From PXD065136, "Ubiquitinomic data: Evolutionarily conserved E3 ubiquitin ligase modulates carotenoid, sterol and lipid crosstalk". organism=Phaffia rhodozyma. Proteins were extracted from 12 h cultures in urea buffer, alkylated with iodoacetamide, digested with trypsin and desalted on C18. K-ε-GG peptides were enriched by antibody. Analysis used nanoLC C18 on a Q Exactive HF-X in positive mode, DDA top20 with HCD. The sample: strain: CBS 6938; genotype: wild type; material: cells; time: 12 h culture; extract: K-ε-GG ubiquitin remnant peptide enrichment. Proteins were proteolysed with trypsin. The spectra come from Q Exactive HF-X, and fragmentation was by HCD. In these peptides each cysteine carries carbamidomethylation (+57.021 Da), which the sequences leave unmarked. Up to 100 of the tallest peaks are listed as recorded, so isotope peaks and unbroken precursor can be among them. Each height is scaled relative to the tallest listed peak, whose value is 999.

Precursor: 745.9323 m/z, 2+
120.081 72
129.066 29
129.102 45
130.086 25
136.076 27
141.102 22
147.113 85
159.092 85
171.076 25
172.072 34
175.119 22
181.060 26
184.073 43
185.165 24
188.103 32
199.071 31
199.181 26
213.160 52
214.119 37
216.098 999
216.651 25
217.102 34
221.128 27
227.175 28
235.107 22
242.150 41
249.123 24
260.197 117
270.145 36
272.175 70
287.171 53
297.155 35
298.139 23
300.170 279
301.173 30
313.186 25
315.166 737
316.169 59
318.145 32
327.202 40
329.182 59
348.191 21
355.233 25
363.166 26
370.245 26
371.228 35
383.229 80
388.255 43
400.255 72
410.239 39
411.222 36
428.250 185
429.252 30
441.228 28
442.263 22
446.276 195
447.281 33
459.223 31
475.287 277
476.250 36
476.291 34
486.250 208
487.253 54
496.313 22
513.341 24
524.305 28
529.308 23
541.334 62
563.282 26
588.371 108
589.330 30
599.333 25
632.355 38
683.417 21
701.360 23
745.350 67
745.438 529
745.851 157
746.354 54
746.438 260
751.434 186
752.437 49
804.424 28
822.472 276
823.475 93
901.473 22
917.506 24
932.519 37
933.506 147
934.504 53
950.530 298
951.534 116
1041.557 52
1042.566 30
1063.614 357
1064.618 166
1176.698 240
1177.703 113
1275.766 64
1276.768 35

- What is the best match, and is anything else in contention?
  1. TNVLLQAYISQLK (prob. 0.99)

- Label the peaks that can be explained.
  129.102 is y1-H2O; 130.086 is y1-NH3; 136.076 is imm. Y; 147.113 is y1; 185.165 is VL-CO internal; 188.103 is a2; 199.071 is b2-NH3; 199.181 is LL-CO internal; 213.160 is VL internal; 214.119 is NV internal; 216.098 is b2; 217.102 is b2+i; 227.175 is LL internal; 235.107 is AY internal; 242.150 is LQ internal; 260.197 is y2; 287.171 is a3; 297.155 is b3-H2O; 298.139 is b3-NH3; 313.186 is LQA internal; 315.166 is b3; 316.169 is b3+i; 327.202 is NVL internal; 329.182 is ISQ internal; 348.191 is AYI internal; 355.233 is LLQ internal; 363.166 is QAY internal; 370.245 is y3-H2O; 371.228 is y3-NH3; 388.255 is y3; 400.255 is a4; 410.239 is b4-H2O; 411.222 is b4-NH3; 428.250 is b4; 429.252 is b4+i; 442.263 is ISQL internal; 475.287 is y4; 476.250 is LQAY internal; 476.291 is y4+i; 513.341 is a5; 524.305 is b5-NH3; 541.334 is b5; 588.371 is y5; 751.434 is y6; 752.437 is y6+i; 822.472 is y7; 823.475 is y7+i; 932.519 is y8-H2O; 933.506 is y8-NH3; 934.504 is y8-NH3+i; 950.530 is y8; 951.534 is y8+i; 1063.614 is y9; 1064.618 is y9+i; 1176.698 is y10; 1177.703 is y10+i; 1275.766 is y11; 1276.768 is y11+i

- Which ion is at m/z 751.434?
  m/z 751.434 = y6; the last 6 residues (YISQLK), charge 1+.

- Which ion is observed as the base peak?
  At m/z 216.098: b2, corresponding to the first 2 residues (TN), charge 1+.

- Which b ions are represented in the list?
  b2, b3, b4 and b5.

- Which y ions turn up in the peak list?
  y1, y2, y3, y4, y5, y6, y7, y8, y9, y10 and y11.